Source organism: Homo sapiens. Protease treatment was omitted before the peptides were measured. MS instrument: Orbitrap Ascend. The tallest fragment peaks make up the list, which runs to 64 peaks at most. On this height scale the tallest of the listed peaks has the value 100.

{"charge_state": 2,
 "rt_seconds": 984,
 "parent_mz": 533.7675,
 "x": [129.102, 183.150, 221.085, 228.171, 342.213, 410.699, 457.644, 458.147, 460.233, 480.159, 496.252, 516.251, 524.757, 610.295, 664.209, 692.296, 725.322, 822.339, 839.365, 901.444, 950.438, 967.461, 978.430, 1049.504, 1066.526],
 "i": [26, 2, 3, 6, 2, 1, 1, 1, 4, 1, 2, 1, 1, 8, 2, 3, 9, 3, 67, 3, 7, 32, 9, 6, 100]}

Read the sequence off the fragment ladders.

The precursor's neutral mass is 1065.520 Da, given m/z 533.7675 and charge 2+.

In the y series, reading runs from the C-terminus and begins at water plus a proton (19.018):
y ion 496.252: +477.234 = residues left unassigned
y ion 610.295: +114.043 = N
y ion 725.322: +115.027 = D
y ion 839.365: +114.043 = N
y ion 967.461: +128.096 = K
Step from the final y ion to the whole peptide (MH+): 99.07 = V

Here is the b series, read from the N-terminus and starting from a proton (1.007):
b2 228.171: +227.164 = possibly K + V (order not shown)
b3 342.213: +114.042 = N
b ion 901.444: +559.231 = residues left unassigned
The whole peptide (MH+ - H2O) lies 147.07 above the last b ion, matching F

Given the precursor mass, the b ion at 901.444 and the y ion at 496.252 break bonds that are 330.16 apart: residues left unassigned

Combined: VKNDN[330.16]F. These steps give only the mass of each gap.

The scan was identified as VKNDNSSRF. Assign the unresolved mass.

SSR accounts for the 330.16 gap (calc. 330.165).
Total: 1065.520 Da calculated, 1065.520 Da from the precursor.

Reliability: 0.99
Peak assignments: {"228.171": "b2+", "342.213": "b3+", "496.252": "y4+", "524.757": "p-H2O++", "610.295": "y5+", "725.322": "y6+", "822.339": "y7-NH3+", "839.365": "y7+", "901.444": "b8+", "950.438": "y8-NH3+", "967.461": "y8+", "1066.526": "p+"}